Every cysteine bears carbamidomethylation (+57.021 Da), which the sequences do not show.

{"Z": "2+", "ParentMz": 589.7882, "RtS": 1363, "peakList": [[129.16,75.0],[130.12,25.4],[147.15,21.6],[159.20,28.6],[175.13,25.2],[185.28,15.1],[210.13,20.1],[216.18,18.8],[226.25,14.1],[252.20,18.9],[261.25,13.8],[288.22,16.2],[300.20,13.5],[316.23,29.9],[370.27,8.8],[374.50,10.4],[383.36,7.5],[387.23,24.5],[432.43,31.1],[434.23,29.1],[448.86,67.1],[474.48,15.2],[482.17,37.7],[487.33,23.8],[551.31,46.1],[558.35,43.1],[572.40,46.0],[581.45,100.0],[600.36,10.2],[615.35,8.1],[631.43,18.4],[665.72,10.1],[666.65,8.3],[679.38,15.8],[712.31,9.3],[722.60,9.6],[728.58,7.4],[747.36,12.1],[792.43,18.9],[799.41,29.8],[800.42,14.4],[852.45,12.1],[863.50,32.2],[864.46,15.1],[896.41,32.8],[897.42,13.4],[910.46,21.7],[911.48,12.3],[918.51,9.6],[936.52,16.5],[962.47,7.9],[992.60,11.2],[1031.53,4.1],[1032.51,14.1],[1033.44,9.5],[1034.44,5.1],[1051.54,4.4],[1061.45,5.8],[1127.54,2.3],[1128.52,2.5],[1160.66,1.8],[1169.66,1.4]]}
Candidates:
1) WEALKPCM[+15.9949]K, probability 99%
Elemental formula: C52H83N13O14S2
Monoisotopic mass: 1177.5624 Da
Error: -0.5 ppm
Matched intensity: 30%
Bonds covered: 6 of 8
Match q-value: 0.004
Neutral mass: 1177.562 Da
Interpreted peaks: y1-H2O (129.16), y1 (147.15), a2 (288.22), b2 (316.23), b3 (387.23), y7++ (432.43), y4 (551.31), a5 (600.36), y5 (679.38), y6 (792.43), y7 (863.50), y7 13C (864.46), y8 (992.60), b8 (1032.51), b8 13C (1033.44)

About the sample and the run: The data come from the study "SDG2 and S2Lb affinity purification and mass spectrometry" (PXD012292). Sampled organism(s): Arabidopsis thaliana. The sample: material: seedlings; time: 10 days old. Proteins were digested with trypsin. The instrument was Orbitrap Fusion. Low-resolution MS/MS; allow 0.5 m/z on fragment masses.